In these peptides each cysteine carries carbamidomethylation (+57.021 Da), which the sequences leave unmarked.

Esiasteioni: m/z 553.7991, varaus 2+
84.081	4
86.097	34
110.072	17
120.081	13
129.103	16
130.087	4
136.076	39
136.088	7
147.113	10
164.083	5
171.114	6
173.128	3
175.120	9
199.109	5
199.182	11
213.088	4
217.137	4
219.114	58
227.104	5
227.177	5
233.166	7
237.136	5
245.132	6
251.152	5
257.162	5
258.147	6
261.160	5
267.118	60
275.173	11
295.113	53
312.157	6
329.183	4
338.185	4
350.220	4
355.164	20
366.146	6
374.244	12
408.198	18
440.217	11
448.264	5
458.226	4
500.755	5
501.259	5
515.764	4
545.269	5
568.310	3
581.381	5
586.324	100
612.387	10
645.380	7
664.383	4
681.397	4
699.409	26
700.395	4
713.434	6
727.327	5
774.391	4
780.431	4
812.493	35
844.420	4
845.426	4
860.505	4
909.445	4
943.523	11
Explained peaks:
mz,ion
147.113,y1+ +K
275.173,y2+ +Q
374.244,y3+ +V
586.324,y5+ +PD
699.409,y6+ +I
812.493,y7+ +L
295.113,b2+ +YM
408.198,b3+ +L
129.103,y1-H2O+
130.087,y1-NH3+
257.162,y2-H2O+
258.147,y2-NH3+
568.310,y5-H2O+
681.397,y6-H2O+
267.118,a2+
199.182,internal LI-CO
213.088,internal PD
217.137,internal ML-CO
227.177,internal LI
245.132,internal ML
312.157,internal PDV
440.217,internal PDVQ
84.081,K-NH3 immonium
86.097,L/I immonium
136.076,Y immonium
Putative IDs:
#1 YMLIPDVQK | 0.99
Mods: none; Molecular formula: C51H83N11O14S; Monoisotopic mass: 1105.5842 Da; Error: -0.5 ppm; Intensity explained: 63%; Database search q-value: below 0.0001; Precursor neutral mass: 1105.584 Da

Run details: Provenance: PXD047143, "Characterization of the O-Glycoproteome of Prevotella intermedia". The sample material stems from Prevotella intermedia ATCC 25611 = DSM 20706. Recorded for this sample: strain: ATCC 25611. Proteolysis: trypsin. These spectra were measured on Orbitrap Fusion Lumos.